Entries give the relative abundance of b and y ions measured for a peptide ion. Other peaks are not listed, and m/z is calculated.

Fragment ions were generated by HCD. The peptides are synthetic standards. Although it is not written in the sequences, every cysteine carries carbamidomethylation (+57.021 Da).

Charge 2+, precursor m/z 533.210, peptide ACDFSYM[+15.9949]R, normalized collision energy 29
[
175.119; 10 y1+
232.075; 44 b2+
322.154; 6 y2+
347.102; 29 b3+
485.218; 18 y3+
497.691; 21 y7++
572.250; 43 y4+
719.318; 44 y5+
834.345; 100 y6+
]

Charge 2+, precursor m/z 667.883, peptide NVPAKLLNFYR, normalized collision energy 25
[
214.119; 7 b2+
477.282; 3 y7++
512.801; 1 y8++
561.327; 100 y9++
599.294; 3 y4+
610.861; 2 y10++
712.378; 4 y5+
825.462; 5 y6+
953.557; 2 y7+
1024.594; 1 y8+
1121.647; 19 y9+
]

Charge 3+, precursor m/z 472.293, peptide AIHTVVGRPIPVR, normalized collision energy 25
[
175.119; 4 y1+
185.128; 6 b2+
322.187; 21 b3+
397.753; 4 y7++
417.751; 9 b8++
423.235; 4 b4+
447.288; 13 y8++
496.822; 28 y9++
547.346; 100 y10++
581.377; 9 y5+
615.875; 83 y11++
]

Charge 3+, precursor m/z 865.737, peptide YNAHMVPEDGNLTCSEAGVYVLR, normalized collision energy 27
[
175.119; 12 y1+
288.203; 13 y2+
387.271; 10 y3+
486.210; 9 b4+
529.224; 7 b9++
550.335; 33 y4+
557.735; 7 b10++
577.287; 11 y10++
614.756; 17 b11++
617.250; 29 b5+
649.403; 9 y5+
671.298; 23 b12++
706.425; 63 y6+
716.318; 100 b6+
721.822; 15 b13++
777.462; 65 y7+
813.371; 7 b7+
906.504; 30 y8+
940.446; 20 y17++
993.536; 67 y9+
1057.441; 7 b9+
1153.567; 97 y10+
1228.505; 37 b11+
1254.615; 74 y11+
1341.589; 28 b12+
1442.637; 12 b13+
]

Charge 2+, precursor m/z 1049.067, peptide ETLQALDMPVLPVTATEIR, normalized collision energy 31
[
175.119; 5 y1+
231.098; 5 b2+
288.203; 9 y2+
344.182; 3 b3+
417.246; 1 y3+
472.240; 7 b4+
518.293; 3 y4+
543.277; 14 b5+
589.330; 3 y5+
656.361; 4 b6+
690.378; 6 y6+
771.388; 7 b7+
886.499; 43 y8+
902.429; 3 b8+
999.583; 10 y9+
1098.652; 4 y10+
1195.704; 100 y11+
1326.745; 24 y12+
1441.772; 29 y13+
1554.856; 12 y14+
1625.893; 9 y15+
]

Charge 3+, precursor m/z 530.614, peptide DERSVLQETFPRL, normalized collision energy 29
[
132.102; 16 y1+
193.132; 3 y3++
245.077; 16 b2+
266.666; 7 y4++
288.203; 5 y2+
294.143; 4 b5++
317.190; 3 y5++
350.685; 15 b6++
385.256; 88 y3+
414.714; 14 b7++
445.740; 4 y7++
479.235; 12 b8++
488.210; 9 b4+
502.282; 3 y8++
529.759; 5 b9++
532.324; 53 y4+
587.278; 100 b5+
633.372; 77 y5+
673.383; 6 y11++
700.362; 82 b6+
762.414; 66 y6+
828.421; 26 b7+
890.473; 17 y7+
957.464; 10 b8+
1058.511; 3 b9+
]

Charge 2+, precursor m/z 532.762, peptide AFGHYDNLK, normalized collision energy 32
[
147.113; 40 y1+
219.113; 20 b2+
260.197; 10 y2+
276.134; 5 b3+
374.240; 20 y3+
395.198; 70 y6++
403.167; 2 b7++
413.193; 17 b4+
423.709; 100 y7++
489.267; 19 y4+
497.243; 62 y8++
576.257; 8 b5+
652.330; 66 y5+
691.283; 12 b6+
789.389; 16 y6+
805.326; 27 b7+
846.410; 71 y7+
918.410; 13 b8+
993.479; 4 y8+
]

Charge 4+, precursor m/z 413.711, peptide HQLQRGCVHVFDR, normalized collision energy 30
[
175.119; 55 y1+
266.125; 20 b2+
268.645; 6 y4++
290.146; 14 y2+
332.188; 2 b5++
337.174; 17 y5++
372.854; 13 b9+++
379.209; 2 b3+
437.214; 100 y3+
440.714; 39 b7++
462.907; 13 y11+++
490.248; 37 b8++
495.235; 3 y8++
505.593; 16 y12+++
507.267; 24 b4+
536.283; 76 y4+
558.778; 19 b9++
573.285; 2 y9++
637.315; 2 y10++
673.342; 15 y5+
693.857; 2 y11++
880.421; 5 b7+
979.489; 11 b8+
]

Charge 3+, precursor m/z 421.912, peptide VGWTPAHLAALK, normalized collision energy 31
[
147.113; 34 y1+
157.097; 23 b2+
260.197; 11 y2+
326.711; 27 y6++
331.234; 7 y3+
343.176; 2 b3+
362.229; 11 y7++
402.271; 20 y4+
410.756; 92 y8++
444.224; 3 b4+
461.279; 39 y9++
515.355; 24 y5+
582.830; 5 y11++
652.414; 32 y6+
723.451; 23 y7+
820.504; 100 y8+
921.552; 20 y9+
]

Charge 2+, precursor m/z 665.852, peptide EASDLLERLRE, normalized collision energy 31
[
148.060; 10 y1+
201.087; 9 b2+
304.162; 4 y2+
403.146; 2 b4+
408.240; 2 y6++
417.246; 4 y3+
464.782; 61 y7++
516.230; 3 b5+
522.296; 3 y8++
565.812; 3 y9++
573.347; 7 y4+
592.325; 26 b10++
601.330; 100 y10++
702.389; 1 y5+
758.357; 1 b7+
914.458; 2 b8+
1027.542; 1 b9+
]

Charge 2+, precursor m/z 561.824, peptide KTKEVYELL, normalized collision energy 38
[
132.102; 91 y1+
230.150; 24 b2+
245.186; 67 y2+
358.245; 14 b3+
439.735; 13 b7++
487.287; 18 b4+
586.356; 51 b5+
749.419; 27 b6+
878.462; 100 b7+
991.546; 21 b8+
]

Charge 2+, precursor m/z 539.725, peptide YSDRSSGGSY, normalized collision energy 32
[
182.081; 100 y1+
251.103; 18 b2+
269.113; 44 y2+
326.135; 10 y3+
449.188; 5 b9++
522.231; 10 b4+
609.263; 5 b5+
696.295; 12 b6+
713.321; 8 y7+
753.316; 20 b7+
810.338; 81 b8+
828.348; 34 y8+
897.370; 94 b9+
915.380; 65 y9+
]

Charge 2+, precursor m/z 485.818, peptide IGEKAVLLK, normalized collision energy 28
[
147.113; 58 y1+
171.113; 14 b2+
260.197; 21 y2+
300.155; 6 b3+
336.244; 3 y6++
356.224; 2 b7++
373.281; 9 y3+
400.766; 8 y7++
428.250; 5 b4+
429.276; 100 y8++
472.349; 7 y4+
499.287; 8 b5+
543.386; 23 y5+
598.356; 23 b6+
671.481; 18 y6+
711.440; 51 b7+
800.524; 13 y7+
824.524; 36 b8+
857.545; 47 y8+
]